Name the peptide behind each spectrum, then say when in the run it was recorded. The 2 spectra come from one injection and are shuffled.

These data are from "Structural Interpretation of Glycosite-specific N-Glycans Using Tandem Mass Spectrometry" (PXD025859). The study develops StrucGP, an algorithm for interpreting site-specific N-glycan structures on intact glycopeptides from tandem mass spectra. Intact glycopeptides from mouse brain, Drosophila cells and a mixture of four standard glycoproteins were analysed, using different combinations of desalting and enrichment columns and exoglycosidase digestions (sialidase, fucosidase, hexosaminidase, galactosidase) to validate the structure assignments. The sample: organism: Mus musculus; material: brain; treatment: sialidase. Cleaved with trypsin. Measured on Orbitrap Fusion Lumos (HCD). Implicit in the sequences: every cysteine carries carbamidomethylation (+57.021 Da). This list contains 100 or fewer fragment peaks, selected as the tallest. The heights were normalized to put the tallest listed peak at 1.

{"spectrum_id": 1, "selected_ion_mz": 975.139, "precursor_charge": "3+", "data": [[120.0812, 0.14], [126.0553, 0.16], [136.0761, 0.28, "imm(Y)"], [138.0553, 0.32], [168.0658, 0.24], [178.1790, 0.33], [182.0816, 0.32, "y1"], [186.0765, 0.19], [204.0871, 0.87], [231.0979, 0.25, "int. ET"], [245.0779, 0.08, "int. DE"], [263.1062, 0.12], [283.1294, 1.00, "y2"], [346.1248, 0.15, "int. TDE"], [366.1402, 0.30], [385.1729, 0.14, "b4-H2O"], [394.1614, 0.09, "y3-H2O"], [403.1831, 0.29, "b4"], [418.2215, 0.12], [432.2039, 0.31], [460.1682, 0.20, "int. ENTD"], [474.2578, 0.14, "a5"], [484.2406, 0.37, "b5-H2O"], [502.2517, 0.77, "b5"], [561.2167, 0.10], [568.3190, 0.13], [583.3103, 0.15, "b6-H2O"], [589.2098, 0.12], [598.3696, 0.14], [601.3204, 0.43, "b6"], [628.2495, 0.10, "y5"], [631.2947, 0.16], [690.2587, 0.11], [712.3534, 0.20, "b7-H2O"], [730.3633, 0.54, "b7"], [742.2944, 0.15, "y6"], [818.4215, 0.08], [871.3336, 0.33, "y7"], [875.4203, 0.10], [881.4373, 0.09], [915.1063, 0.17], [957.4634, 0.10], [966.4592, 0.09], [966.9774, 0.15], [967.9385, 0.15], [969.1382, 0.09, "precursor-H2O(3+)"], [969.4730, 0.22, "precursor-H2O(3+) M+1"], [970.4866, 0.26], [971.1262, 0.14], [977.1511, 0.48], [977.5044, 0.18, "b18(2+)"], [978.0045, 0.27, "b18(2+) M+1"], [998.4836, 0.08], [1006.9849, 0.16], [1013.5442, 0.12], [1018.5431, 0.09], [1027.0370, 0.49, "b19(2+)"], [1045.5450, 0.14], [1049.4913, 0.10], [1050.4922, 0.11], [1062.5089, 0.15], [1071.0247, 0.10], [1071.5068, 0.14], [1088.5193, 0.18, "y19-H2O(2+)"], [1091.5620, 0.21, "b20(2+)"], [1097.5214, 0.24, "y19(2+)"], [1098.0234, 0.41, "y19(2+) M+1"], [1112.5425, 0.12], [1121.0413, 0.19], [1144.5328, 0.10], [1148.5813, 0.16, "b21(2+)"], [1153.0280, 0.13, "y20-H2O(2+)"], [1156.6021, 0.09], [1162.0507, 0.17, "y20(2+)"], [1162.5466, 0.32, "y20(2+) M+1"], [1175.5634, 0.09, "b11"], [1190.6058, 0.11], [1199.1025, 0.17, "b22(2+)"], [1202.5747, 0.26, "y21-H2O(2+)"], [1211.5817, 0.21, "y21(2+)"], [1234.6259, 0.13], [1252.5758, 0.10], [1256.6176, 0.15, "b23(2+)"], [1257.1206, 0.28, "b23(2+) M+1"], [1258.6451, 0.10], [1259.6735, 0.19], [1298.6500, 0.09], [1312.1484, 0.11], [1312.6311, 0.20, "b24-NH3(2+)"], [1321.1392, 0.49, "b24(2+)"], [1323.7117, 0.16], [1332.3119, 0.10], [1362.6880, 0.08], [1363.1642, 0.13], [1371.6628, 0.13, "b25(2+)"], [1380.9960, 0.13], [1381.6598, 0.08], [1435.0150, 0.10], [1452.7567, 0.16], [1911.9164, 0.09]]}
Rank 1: VSDTVVEPYNATLSVHQLVENTDETY 0.99
RT (min): 82.7

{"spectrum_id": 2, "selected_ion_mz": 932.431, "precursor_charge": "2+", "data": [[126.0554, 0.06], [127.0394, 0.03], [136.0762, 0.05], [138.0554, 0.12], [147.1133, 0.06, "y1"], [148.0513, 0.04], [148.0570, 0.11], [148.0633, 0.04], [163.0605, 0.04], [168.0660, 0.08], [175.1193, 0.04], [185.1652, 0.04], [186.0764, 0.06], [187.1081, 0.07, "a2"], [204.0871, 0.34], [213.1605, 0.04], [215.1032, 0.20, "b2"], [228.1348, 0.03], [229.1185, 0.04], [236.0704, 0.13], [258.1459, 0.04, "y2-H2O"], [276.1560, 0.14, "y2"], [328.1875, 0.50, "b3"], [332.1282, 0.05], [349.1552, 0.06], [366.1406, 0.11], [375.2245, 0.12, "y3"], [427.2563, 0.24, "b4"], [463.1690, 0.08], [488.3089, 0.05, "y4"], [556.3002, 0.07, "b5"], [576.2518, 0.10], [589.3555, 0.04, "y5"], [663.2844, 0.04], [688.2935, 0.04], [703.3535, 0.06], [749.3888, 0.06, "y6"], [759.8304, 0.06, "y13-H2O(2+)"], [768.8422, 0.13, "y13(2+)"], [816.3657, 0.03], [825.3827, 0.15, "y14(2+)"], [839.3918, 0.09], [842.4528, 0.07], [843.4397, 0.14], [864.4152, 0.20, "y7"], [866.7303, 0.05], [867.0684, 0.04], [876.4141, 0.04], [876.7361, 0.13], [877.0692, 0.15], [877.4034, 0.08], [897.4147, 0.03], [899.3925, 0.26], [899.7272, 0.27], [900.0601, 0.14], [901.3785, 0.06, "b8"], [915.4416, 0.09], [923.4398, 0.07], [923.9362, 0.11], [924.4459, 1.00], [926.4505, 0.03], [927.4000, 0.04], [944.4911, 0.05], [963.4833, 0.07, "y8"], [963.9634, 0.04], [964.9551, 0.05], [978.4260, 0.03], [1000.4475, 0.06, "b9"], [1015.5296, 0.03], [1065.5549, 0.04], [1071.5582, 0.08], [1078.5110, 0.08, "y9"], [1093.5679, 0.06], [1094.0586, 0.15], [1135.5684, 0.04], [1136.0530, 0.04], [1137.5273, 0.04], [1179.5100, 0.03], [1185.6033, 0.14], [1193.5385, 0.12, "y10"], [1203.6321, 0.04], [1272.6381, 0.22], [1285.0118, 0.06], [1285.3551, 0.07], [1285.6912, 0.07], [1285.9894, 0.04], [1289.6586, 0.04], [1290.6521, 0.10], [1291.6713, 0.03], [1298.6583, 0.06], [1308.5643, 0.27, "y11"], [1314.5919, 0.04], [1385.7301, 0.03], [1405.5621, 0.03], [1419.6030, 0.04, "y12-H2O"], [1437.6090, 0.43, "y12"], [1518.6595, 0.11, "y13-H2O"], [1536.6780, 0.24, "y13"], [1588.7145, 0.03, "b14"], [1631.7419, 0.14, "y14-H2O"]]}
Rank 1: DVIVQ[+0.9840]DDDVDCTLVEK 0.99
RT (min): 66.1